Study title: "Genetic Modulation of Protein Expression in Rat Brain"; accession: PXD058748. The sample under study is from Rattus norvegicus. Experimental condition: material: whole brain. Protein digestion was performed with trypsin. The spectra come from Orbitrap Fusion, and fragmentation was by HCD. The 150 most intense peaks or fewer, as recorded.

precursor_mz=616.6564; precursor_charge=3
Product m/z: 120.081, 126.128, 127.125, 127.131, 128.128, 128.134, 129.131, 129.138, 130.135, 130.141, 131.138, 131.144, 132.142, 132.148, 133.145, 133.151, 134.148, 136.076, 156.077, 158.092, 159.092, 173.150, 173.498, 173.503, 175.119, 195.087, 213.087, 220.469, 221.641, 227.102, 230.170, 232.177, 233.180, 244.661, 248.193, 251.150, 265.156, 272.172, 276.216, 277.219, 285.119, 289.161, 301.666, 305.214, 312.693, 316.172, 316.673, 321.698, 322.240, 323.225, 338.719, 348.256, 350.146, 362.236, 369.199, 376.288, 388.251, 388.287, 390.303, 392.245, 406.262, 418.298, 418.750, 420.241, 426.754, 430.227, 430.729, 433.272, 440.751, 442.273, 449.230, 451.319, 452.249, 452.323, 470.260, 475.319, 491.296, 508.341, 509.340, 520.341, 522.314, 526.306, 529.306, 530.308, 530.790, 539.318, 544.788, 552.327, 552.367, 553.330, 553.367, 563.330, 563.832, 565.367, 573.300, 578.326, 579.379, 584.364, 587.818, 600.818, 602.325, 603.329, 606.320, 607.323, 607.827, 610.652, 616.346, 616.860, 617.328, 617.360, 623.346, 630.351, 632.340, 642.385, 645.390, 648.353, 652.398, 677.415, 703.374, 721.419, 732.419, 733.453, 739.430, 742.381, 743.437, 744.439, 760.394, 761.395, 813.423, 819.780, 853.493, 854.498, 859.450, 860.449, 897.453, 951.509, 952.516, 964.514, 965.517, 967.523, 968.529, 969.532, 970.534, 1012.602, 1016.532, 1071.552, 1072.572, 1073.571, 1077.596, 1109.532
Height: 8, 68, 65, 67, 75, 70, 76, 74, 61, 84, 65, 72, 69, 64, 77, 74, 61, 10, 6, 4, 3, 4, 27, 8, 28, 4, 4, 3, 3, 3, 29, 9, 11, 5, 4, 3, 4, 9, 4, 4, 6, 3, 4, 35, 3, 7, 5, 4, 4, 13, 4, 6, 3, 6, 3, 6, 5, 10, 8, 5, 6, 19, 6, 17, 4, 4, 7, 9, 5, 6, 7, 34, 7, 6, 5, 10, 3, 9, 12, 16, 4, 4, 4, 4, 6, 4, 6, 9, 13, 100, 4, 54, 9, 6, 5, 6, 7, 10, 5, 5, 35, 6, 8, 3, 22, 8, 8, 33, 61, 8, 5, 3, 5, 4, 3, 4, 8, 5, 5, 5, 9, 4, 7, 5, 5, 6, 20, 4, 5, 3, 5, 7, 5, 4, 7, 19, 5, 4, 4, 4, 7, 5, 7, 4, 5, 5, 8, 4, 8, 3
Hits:
1) (tmtpro)-IFSSPDHGTPAATSR (confidence 0.99)
Modified residues: a TMTpro tag on the N-terminus; Theoretical neutral mass: 1846.9498 Da; Mass error: -1.3 ppm; Share of listed intensity explained: 59%; Backbone bonds with an ion: 9 of 14; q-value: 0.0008; Measured neutral mass: 1846.947 Da
Ion assignments:
imm F	120.081
reporter ion	126.128
reporter ion	127.125
reporter ion	127.131
reporter ion	128.128
reporter ion	128.134
reporter ion	129.131
reporter ion	129.138
reporter ion	130.135
reporter ion	130.141
reporter ion	131.138
reporter ion	131.144
reporter ion	132.142
reporter ion	132.148
reporter ion	133.145
reporter ion	133.151
reporter ion	134.148
y1-NH3	158.092
y1	175.119
y6 2+	301.666
cleaved tag	305.214
int. PDH	350.146
a1	390.303
b1	418.298
y9 2+	449.230
b7 2+	544.788
b2	565.367
b8 2+	573.300
y6	602.325
y6 isotope	603.329
prec-H2O 3+	610.652
b3	652.398
y7	703.374
b4-H2O	721.419
b4	739.430
y8-H2O	742.381
y8	760.394
y8 isotope	761.395
y9	897.453
b6	951.509
b6 isotope	952.516
y11	1109.532